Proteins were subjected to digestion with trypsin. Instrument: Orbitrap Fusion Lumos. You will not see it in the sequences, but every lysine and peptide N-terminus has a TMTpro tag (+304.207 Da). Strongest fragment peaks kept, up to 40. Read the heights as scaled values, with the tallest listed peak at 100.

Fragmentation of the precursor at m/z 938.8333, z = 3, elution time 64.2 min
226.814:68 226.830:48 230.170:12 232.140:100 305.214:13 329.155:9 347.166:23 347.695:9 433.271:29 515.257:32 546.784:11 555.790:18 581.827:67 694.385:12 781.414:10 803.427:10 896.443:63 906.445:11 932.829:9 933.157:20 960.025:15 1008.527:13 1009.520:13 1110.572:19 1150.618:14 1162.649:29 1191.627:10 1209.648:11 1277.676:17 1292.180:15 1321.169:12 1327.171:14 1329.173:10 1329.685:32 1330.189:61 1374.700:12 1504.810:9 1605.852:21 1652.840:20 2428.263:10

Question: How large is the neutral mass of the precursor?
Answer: With 1.00728 as the proton mass, (m/z − 1.00728) × 3 = 2813.478 Da.

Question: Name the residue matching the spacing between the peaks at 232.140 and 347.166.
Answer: The match is asparagine (N) with deamidation: gap 115.026, residue mass 115.027.

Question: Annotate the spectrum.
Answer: y2 +GR at 232.140, y3 +N(+0.98) at 347.166, y5 +PA at 515.257, y9 at 1162.649, y9++ at 581.827, y10 +D at 1277.676, y12 +NL at 1504.810, y13 +T at 1605.852, y13++ at 803.427, y16++ +ITV at 960.025, b1 +Q at 433.271, b3 +FN at 694.385, b4 +S at 781.414, b5 +D at 896.443, b6 +I at 1009.520, b7 +T at 1110.572, b8 +V at 1209.648, b12 at 1652.840, b16++ at 1150.618, b19++ +PAN(+0.98) at 1292.180, y3-H2O at 329.155, y17-H2O++ at 1008.527, precursor-H2O+++ at 932.829, precursor-NH3+++ at 933.157, cleaved tag at 305.214

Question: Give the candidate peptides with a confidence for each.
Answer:
  QFNSDITVTNLDGTGKPAN(+0.98)GR	high

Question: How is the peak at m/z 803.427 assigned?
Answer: You are looking at y13++ at m/z 803.427, which corresponds to the last 13 residues (TNLDGTGKPANGR), charge 2+.

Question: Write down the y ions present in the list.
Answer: y2, y3, y5, y9, y10, y12, y13 and y16.